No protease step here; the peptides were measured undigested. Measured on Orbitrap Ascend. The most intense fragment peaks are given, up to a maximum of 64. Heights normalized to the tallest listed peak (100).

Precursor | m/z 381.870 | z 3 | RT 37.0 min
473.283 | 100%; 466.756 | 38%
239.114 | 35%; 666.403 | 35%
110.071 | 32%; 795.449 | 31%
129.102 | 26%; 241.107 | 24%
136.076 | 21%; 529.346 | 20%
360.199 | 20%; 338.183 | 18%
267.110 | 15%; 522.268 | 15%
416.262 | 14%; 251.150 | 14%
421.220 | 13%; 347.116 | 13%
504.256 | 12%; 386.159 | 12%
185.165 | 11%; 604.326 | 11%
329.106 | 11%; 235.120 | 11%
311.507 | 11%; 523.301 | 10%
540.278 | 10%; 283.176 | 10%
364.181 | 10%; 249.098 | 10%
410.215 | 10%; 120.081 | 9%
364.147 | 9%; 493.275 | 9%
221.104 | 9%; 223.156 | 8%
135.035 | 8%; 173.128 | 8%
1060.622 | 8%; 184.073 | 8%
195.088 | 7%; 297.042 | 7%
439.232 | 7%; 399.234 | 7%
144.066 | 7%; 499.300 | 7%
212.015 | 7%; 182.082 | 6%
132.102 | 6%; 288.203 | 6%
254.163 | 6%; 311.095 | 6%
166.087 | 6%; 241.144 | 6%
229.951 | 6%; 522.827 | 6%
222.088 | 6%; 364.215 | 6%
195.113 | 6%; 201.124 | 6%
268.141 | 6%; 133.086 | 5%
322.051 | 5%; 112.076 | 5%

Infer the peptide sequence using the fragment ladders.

Precursor record: m/z 381.870 | charge 3+ | neutral mass 1142.588 Da.

y series read C-terminus first; origin at water plus a proton (19.018):
y1 132.102: +113.084 = L/I
y2 288.203: +156.101 = R
y3 416.262: +128.059 = Q
y4 473.283: +57.021 = G
y5 604.326: +131.043 = M
Last y ion to MH+: 539.27 = a gap that this step does not resolve

b ions, from the N-terminus, starting at a proton (1.007):
b2 239.114: +238.107 = possibly H + T (order not shown)
b3 338.183: +99.069 = V
b4 439.232: +101.049 = T
b5 540.278: +101.046 = T

The steps fix [238.107 Da]VTTMGQRL, where a mass stands for residues that they leave open. Leu and Ile weigh the same, so both are written L.

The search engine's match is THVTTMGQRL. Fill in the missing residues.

- TH: calculated 238.107, observed 238.107
The peptide's calculated mass is 1142.587 Da.

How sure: almost certain, 99%
Fragment annotation:
132.102 → y1
288.203 → y2
416.262 → y3
473.283 → y4
604.326 → y5
239.114 → b2
338.183 → b3
439.232 → b4
540.278 → b5
399.234 → y3-NH3
221.104 → b2-H2O
421.220 → b4-H2O
522.268 → b5-H2O
110.071 → imm. H